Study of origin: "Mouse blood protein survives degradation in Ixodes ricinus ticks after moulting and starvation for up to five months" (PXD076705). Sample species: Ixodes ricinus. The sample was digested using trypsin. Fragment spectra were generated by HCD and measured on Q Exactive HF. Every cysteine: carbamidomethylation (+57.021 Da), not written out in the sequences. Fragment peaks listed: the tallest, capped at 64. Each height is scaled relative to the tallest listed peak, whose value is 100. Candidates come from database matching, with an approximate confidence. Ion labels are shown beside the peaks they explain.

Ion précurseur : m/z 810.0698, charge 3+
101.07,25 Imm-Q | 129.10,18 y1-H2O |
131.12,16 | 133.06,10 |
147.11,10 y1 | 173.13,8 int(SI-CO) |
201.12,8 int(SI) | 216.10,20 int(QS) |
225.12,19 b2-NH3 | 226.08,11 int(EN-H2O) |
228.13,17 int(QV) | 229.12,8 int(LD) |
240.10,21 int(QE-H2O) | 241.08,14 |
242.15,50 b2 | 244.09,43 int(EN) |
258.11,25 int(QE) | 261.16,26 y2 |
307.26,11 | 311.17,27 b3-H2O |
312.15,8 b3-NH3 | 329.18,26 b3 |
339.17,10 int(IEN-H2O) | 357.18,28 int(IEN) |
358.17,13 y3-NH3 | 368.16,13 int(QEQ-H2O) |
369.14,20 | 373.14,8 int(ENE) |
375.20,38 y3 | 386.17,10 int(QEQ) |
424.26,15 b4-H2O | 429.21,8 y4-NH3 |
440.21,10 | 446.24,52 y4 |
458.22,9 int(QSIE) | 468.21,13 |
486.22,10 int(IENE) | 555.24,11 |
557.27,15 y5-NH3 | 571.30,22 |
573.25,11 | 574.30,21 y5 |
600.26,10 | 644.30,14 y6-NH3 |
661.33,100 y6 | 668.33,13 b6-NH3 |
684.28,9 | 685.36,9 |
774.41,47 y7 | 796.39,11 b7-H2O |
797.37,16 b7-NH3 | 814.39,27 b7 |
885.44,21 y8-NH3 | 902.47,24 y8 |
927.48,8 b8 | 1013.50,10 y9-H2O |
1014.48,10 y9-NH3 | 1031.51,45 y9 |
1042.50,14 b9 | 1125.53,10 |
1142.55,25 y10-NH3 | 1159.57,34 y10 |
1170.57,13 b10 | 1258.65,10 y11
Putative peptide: IQSIENELDQVQEQLSQANNK
Assignment confidence: high
Modifications: none | Chemical formula: C100H166N30O40 | Monoisotopic mass: 2427.1878 Da | Mass error: -0.1 ppm | Matched intensity: 86% | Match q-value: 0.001 | Neutral mass: 2427.188 Da | Stretches of unproven order: I1-Q2, I4-E7